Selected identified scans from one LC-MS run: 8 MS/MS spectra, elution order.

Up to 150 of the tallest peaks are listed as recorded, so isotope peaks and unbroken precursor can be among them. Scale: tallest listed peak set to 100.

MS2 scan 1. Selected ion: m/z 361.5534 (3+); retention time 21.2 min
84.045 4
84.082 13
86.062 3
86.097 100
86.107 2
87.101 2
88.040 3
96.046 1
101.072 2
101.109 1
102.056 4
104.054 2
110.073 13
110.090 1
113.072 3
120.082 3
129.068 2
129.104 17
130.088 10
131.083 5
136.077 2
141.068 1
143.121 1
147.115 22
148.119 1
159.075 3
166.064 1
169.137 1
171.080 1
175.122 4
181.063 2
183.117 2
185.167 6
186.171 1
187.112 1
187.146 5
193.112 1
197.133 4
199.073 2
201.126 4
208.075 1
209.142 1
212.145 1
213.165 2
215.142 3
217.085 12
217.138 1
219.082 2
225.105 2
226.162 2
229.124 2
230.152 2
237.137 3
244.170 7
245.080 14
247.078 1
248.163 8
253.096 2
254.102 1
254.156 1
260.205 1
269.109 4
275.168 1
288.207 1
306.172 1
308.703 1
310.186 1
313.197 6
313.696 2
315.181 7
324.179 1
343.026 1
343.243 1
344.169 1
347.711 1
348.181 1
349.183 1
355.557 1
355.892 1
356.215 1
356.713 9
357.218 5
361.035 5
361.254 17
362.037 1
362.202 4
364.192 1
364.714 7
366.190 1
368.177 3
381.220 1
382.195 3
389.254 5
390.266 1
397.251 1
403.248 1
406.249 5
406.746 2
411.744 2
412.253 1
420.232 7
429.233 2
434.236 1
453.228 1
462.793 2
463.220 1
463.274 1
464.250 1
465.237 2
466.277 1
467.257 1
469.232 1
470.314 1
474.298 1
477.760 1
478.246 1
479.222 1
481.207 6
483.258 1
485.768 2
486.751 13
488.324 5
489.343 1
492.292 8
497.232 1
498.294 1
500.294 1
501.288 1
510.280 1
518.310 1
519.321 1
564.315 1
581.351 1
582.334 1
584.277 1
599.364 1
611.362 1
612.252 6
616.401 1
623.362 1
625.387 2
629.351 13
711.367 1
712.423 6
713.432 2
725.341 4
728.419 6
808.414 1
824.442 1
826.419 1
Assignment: GTLVSHVTLR
Match confidence: 0.90
Precursor error: +12.9 ppm
Bonds covered: 8 of 9
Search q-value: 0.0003
Identified fragments: 175.122 y1 | 288.207 y2 | 389.254 y3 | 488.324 y4 | 625.387 y5 | 313.197 y5++ | 712.423 y6 | 356.713 y6++ | 406.249 y7++ | 462.793 y8++ | 159.075 b2 | 470.314 y4-H2O | 347.711 y6-H2O++ | 141.068 b2-H2O | 254.156 b3-H2O | 131.083 a2 | 244.170 a3 | 86.097 imm(L/I) | 110.073 imm(H) | 87.101 imm(L/I) iso1 | 313.696 y5++ iso1 | 357.218 y6++ iso1 | 713.432 y6 iso1

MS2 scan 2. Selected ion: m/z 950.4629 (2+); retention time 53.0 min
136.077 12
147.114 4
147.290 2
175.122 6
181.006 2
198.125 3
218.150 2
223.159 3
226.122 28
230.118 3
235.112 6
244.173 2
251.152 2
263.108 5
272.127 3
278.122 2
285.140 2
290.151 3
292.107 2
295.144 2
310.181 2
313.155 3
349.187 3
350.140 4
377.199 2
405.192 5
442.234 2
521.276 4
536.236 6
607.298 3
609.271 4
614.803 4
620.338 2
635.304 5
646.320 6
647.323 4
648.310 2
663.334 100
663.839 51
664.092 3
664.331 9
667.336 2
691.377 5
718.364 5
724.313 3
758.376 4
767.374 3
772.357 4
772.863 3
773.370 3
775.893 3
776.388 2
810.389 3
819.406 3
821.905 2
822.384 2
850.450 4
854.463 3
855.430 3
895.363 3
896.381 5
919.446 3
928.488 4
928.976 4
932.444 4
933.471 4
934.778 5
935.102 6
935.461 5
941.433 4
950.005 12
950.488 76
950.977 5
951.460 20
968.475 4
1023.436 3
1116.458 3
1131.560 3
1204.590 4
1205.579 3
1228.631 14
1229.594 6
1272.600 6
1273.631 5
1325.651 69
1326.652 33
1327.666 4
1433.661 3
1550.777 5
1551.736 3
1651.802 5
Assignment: DFSPQPPYNYAVTASSR
Match confidence: 0.99
Precursor error: +16.5 ppm
Bonds covered: 12 of 16
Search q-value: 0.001
Identified fragments: 175.122 y1 | 349.187 y3 | 521.276 y5 | 620.338 y6 | 691.377 y7 | 854.463 y8 | 968.475 y9 | 1131.560 y10 | 1228.631 y11 | 614.803 y11++ | 1325.651 y12 | 663.334 y12++ | 1550.777 y14 | 775.893 y14++ | 819.406 y15++ | 263.108 b2 | 350.140 b3 | 1551.736 b14 | 718.364 y13-H2O++ | 767.374 y14-NH3++ | 810.389 y15-H2O++ | 235.112 a2 | 941.433 precursor-H2O++ | 198.125 int PQ-CO | 226.122 int PQ | 295.144 int SPQ-H2O | 313.155 int SPQ | 609.271 int PYNYA | 136.077 imm(Y) | 663.839 y12++ iso1 | 776.388 y14++ iso1 | 1326.652 y12 iso1 | 1327.666 y12 iso2

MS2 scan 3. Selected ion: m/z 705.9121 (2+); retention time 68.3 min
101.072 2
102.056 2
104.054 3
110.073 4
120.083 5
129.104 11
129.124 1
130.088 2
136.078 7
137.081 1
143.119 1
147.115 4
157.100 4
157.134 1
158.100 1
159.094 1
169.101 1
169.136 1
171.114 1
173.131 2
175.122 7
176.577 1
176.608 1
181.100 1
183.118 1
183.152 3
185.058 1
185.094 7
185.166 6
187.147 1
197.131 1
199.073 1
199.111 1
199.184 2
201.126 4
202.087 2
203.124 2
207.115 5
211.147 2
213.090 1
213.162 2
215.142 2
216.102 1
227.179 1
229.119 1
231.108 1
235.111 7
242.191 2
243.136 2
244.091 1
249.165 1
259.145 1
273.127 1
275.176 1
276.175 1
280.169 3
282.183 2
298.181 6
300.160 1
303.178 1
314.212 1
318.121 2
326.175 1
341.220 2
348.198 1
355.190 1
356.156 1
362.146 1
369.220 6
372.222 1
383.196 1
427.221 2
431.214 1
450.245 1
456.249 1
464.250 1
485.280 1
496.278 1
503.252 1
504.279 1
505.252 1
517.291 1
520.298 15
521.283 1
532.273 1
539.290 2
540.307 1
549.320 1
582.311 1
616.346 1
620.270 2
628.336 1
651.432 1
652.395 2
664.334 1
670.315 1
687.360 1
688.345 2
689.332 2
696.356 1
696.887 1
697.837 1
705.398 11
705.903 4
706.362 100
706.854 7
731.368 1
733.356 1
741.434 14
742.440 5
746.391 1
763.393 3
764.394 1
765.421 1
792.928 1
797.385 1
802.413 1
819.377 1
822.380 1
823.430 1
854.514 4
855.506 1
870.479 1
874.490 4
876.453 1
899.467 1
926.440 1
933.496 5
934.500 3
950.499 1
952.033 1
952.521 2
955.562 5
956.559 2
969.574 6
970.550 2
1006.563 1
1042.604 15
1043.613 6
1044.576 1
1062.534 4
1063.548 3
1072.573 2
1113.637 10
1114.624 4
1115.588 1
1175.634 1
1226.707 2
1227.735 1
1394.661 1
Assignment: SPIASTLPELVQR
Match confidence: 0.99
Precursor error: +15.5 ppm
Bonds covered: 8 of 12
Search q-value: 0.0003
Identified fragments: 175.122 y1 | 303.178 y2 | 741.434 y6 | 854.514 y7 | 955.562 y8 | 1042.604 y9 | 1113.637 y10 | 1226.707 y11 | 185.094 b2 | 298.181 b3 | 369.220 b4 | 456.249 b5 | 280.169 b3-H2O | 539.290 b6-H2O | 157.100 a2 | 341.220 a4 | 282.183 int PIA | 101.072 imm(Q) | 102.056 imm(E) | 742.440 y6 iso1 | 956.559 y8 iso1 | 1043.613 y9 iso1

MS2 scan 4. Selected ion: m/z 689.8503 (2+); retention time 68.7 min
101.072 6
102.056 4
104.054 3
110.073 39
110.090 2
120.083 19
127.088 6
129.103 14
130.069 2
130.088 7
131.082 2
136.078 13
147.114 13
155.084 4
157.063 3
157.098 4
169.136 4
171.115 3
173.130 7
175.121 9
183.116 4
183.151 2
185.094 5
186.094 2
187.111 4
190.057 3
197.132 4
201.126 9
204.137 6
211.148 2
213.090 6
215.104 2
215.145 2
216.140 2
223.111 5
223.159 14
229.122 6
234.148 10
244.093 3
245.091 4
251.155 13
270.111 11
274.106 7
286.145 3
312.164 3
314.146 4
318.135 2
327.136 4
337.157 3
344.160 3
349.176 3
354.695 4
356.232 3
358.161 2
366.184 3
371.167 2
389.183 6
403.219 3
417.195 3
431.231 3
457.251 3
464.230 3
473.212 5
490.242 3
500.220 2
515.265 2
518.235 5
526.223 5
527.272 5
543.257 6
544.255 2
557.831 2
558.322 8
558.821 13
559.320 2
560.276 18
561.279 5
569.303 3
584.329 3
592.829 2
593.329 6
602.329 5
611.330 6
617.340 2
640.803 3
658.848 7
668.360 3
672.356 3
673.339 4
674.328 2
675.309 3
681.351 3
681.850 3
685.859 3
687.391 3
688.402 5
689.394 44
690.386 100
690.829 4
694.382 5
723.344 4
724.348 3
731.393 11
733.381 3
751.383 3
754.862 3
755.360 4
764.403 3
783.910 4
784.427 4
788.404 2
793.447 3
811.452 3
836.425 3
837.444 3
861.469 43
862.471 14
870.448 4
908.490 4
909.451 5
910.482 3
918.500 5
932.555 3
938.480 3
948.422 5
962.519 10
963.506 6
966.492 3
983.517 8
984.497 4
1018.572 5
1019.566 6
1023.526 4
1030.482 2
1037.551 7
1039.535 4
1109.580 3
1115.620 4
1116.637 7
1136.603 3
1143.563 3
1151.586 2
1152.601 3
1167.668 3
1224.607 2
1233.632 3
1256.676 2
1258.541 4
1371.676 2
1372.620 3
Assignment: GPDFTPSFANLGR
Match confidence: 0.99
Precursor error: +13.3 ppm
Bonds covered: 6 of 12
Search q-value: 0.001
Identified fragments: 175.121 y1 | 764.403 y7 | 861.469 y8 | 431.231 y8++ | 962.519 y9 | 1109.580 y10 | 1224.607 y11 | 155.084 b2 | 270.111 b3 | 518.235 b5 | 500.220 b5-H2O | 127.088 a2 | 120.083 imm(F) | 862.471 y8 iso1

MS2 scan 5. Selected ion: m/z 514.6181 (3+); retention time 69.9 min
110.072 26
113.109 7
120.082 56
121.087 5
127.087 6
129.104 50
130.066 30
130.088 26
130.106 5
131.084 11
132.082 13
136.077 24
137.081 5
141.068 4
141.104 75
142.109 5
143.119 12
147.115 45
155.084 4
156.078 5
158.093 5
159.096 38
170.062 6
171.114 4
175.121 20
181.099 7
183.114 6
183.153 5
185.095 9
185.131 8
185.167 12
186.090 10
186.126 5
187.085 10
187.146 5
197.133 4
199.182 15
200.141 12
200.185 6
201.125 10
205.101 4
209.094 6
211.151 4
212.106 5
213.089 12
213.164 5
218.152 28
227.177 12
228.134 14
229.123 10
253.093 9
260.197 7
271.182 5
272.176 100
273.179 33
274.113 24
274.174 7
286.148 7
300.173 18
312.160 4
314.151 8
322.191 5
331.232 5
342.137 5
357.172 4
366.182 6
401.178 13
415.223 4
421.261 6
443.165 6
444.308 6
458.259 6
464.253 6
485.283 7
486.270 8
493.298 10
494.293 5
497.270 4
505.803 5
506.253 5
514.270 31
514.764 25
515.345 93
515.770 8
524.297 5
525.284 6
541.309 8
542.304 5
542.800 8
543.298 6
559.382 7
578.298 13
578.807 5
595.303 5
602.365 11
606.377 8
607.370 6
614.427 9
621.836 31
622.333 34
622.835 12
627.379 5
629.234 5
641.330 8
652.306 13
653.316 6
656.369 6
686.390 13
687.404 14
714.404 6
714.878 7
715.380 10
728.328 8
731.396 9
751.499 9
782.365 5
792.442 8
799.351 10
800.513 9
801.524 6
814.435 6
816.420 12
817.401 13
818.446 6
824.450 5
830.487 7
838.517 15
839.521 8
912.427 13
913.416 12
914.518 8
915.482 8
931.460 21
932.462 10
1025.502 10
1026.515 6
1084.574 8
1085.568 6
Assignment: IWSADMSHVALLAK
Match confidence: 0.99
Precursor error: +16.4 ppm
Bonds covered: 10 of 13
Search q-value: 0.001
Identified fragments: 147.115 y1 | 218.152 y2 | 331.232 y3 | 614.427 y6 | 751.499 y7 | 838.517 y8 | 485.283 y9++ | 1084.574 y10 | 542.800 y10++ | 621.836 y12++ | 714.878 y13++ | 300.173 b2 | 129.104 y1-H2O | 130.088 y1-NH3 | 200.141 y2-H2O | 201.125 y2-NH3 | 272.176 a2 | 421.261 int HVAL | 110.072 imm(H) | 159.096 imm(W) | 130.106 y1-H2O iso1 | 273.179 a2 iso1 | 543.298 y10++ iso1 | 622.333 y12++ iso1 | 622.835 y12++ iso2 | 715.380 y13++ iso1 | 839.521 y8 iso1 | 1085.568 y10 iso1

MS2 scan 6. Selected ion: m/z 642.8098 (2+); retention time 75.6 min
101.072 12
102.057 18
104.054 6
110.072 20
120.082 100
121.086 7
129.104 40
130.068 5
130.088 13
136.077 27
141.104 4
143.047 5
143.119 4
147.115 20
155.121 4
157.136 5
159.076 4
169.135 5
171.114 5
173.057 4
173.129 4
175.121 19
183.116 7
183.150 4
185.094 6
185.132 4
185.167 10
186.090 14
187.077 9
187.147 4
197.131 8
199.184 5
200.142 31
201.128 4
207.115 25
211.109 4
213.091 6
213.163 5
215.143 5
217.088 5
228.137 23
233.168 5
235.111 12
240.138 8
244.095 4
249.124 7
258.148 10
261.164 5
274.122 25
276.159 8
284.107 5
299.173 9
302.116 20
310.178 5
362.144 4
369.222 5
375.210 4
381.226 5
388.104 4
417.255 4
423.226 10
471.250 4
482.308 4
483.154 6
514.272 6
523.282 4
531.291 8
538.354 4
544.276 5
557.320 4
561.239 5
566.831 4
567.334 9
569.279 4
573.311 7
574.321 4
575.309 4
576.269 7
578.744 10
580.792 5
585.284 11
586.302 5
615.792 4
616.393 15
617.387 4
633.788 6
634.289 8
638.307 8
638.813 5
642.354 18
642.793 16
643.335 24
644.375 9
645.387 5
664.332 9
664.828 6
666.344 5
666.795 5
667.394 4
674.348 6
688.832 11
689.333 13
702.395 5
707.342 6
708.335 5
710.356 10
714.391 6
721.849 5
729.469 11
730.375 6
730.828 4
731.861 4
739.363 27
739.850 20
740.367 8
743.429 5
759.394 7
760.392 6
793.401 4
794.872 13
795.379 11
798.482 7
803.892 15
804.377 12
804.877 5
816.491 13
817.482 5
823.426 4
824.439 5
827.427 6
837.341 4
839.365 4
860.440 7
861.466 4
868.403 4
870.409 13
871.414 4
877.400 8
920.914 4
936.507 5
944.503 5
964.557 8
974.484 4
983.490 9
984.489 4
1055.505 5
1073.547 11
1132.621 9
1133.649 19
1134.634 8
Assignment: DWLYYYAYK
Match confidence: 0.95
Precursor error: +14.6 ppm
Bonds covered: 7 of 8
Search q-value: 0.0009
Identified fragments: 147.115 y1 | 310.178 y2 | 544.276 y4 | 707.342 y5 | 870.409 y6 | 983.490 y7 | 585.284 y8++ | 302.116 b2 | 129.104 y1-H2O | 130.088 y1-NH3 | 284.107 b2-H2O | 274.122 a2 | 634.289 precursor-NH3++ | 136.077 imm(Y) | 871.414 y6 iso1 | 984.489 y7 iso1

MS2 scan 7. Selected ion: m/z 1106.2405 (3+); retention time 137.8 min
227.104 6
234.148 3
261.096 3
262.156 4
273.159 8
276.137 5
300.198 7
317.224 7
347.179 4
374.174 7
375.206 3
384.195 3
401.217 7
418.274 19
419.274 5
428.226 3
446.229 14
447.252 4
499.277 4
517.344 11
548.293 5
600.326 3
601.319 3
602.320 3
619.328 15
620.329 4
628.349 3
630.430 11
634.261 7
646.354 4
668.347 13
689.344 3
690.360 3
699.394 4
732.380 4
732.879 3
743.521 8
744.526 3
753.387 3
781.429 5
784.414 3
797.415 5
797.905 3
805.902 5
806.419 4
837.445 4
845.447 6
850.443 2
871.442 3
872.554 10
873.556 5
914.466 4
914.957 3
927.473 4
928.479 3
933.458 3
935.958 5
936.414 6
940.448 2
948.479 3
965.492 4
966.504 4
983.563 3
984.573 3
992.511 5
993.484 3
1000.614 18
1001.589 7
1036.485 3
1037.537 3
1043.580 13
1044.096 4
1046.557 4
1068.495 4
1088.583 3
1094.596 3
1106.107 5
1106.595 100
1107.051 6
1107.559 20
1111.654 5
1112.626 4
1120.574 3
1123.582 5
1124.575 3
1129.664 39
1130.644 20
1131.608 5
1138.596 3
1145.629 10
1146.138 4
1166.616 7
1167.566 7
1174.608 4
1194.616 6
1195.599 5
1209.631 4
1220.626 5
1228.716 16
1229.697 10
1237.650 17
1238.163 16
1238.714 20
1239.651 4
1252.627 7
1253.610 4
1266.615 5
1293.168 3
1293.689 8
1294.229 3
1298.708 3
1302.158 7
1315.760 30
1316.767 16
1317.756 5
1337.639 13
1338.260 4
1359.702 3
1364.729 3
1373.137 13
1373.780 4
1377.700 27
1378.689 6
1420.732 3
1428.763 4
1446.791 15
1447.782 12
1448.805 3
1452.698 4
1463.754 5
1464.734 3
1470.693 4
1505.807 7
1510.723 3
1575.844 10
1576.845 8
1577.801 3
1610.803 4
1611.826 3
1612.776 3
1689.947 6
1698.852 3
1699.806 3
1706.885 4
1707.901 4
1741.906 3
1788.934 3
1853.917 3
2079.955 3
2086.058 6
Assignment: TK[Carbamyl]QFAPIHAEAPEFMEMSVEQEILVTGIK
Match confidence: 0.90
Precursor error: +14.4 ppm
Bonds covered: 21 of 28
Identified fragments: 317.224 y3 | 418.274 y4 | 517.344 y5 | 630.430 y6 | 743.521 y7 | 872.554 y8 | 1000.614 y9 | 1129.664 y10 | 1228.716 y11 | 1315.760 y12 | 1446.791 y13 | 1575.844 y14 | 1706.885 y15 | 1853.917 y16 | 927.473 y16++ | 273.159 b2 | 401.217 b3 | 548.293 b4 | 619.328 b5 | 966.504 b8 | 1166.616 b10 | 1237.650 b11 | 1463.754 b13 | 732.380 b13++ | 1610.803 b14 | 805.902 b14++ | 871.442 b15++ | 935.958 b16++ | 300.198 y3-NH3 | 1111.654 y10-H2O | 1112.626 y10-NH3 | 1428.763 y13-H2O | 845.447 y15-NH3++ | 1167.566 y21-NH3++ | 384.195 b3-NH3 | 601.319 b5-H2O | 1220.626 b11-NH3 | 1036.485 b18-NH3++ | 227.104 int PE | 261.096 int ME | 276.137 int QF | 374.174 int PEF | 634.261 int PEFME | 419.274 y4 iso1 | 620.329 b5 iso1 | 732.879 b13++ iso1 | 744.526 y7 iso1 | 873.556 y8 iso1 | 1316.767 y12 iso1 | 1447.782 y13 iso1 | 1576.845 y14 iso1 | 1707.901 y15 iso1

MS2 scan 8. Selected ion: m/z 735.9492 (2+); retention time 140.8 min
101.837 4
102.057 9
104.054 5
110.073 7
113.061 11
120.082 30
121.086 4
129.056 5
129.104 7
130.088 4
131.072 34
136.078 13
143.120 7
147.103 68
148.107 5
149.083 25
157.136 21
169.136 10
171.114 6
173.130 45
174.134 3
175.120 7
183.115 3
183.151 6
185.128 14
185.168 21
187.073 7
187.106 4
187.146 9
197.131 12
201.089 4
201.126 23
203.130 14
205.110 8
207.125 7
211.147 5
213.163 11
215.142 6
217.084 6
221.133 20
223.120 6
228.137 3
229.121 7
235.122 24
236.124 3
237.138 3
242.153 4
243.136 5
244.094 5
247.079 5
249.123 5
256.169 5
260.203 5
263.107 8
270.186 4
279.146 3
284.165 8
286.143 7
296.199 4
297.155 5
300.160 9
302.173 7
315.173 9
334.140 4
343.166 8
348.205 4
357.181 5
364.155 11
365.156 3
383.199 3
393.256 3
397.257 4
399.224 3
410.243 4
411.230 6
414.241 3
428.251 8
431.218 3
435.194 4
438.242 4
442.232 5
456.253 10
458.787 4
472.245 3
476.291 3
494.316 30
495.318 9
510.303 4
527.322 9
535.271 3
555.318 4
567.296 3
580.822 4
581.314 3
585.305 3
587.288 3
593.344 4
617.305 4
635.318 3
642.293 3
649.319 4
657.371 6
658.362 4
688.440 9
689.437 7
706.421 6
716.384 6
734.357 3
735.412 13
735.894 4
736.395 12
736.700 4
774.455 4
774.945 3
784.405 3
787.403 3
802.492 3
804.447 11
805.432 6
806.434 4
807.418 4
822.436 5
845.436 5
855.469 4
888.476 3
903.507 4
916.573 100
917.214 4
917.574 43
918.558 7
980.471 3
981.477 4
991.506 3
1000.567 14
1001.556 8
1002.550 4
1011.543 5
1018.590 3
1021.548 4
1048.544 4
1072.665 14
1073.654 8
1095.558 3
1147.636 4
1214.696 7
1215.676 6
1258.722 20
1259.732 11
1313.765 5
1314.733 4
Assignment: VLGEGVPILASFLR
Match confidence: 0.99
Precursor error: +15.8 ppm
Bonds covered: 8 of 13
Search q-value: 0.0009
Identified fragments: 175.120 y1 | 593.344 y5 | 706.421 y6 | 916.573 y8 | 458.787 y8++ | 1072.665 y10 | 1258.722 y12 | 213.163 b2 | 270.186 b3 | 399.224 b4 | 456.253 b5 | 555.318 b6 | 802.492 y7-NH3 | 438.242 b5-H2O | 1018.590 b11-H2O | 185.168 a2 | 527.322 a6 | 244.094 int GEG | 286.143 int EGV | 300.160 int LGE | 343.166 int GEGV | 357.181 int LGEG | 383.199 int EGVP | 102.057 imm(E) | 120.082 imm(F) | 121.086 imm(F) iso1 | 917.574 y8 iso1 | 1259.732 y12 iso1

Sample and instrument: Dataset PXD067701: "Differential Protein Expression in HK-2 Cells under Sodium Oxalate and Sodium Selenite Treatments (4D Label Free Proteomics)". Organism(s): Homo sapiens. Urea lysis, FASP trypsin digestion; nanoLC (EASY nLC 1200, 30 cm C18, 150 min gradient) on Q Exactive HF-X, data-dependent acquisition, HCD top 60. Sample conditions: strain: HK-2; material: cells; treatment: sodium oxalate. Digest: trypsin. Fragmentation used: HCD.